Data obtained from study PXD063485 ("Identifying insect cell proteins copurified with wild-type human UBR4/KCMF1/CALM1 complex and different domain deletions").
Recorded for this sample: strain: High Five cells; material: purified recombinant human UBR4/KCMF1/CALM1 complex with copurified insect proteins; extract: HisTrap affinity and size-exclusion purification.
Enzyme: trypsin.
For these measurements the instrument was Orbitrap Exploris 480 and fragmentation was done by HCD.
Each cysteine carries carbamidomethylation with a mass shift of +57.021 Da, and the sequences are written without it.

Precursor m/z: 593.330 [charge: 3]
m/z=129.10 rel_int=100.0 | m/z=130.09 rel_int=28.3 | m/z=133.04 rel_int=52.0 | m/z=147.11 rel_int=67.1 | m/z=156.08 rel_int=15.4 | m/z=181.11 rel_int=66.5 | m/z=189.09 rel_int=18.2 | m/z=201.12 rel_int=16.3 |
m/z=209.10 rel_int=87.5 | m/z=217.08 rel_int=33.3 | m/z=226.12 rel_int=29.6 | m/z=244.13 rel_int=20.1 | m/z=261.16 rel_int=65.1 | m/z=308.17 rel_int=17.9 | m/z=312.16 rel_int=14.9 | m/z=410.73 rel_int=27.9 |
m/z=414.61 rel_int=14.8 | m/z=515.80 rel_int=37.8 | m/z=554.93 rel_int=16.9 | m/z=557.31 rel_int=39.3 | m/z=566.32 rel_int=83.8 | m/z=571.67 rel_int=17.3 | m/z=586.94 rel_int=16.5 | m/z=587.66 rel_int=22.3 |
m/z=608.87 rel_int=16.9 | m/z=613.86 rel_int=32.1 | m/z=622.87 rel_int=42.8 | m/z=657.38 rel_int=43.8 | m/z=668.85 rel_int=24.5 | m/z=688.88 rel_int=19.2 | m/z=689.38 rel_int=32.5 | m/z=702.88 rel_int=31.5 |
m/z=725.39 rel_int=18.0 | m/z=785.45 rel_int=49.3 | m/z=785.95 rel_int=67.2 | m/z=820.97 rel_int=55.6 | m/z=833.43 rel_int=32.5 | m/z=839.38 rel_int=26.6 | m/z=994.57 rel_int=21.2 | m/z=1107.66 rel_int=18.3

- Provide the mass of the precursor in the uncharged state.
  First m/z − 1.00728, then × 3: 1776.968 Da.

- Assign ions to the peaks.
  y1-H2O at 129.10; y1-NH3 at 130.09; immonium C(cam) at 133.04; y1 at 147.11; a2 at 181.11; b2 at 209.10; y2-NH3 at 244.13; y2 at 261.16; b3 at 308.17; b7++ at 410.73; b9++ at 515.80; b10-H2O++ at 557.31; b10++ at 566.32; precursor-NH3+++ at 587.66; b11-H2O++ at 613.86; b11++ at 622.87; b12++ at 702.88; y13++ at 785.45; y13++ iso1 at 785.95; y14++ at 820.97

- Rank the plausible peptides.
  {"HAVQERVPLTLCINK": 0.99}

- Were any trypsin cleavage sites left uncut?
  Missed cleavage count: 1; located after R6.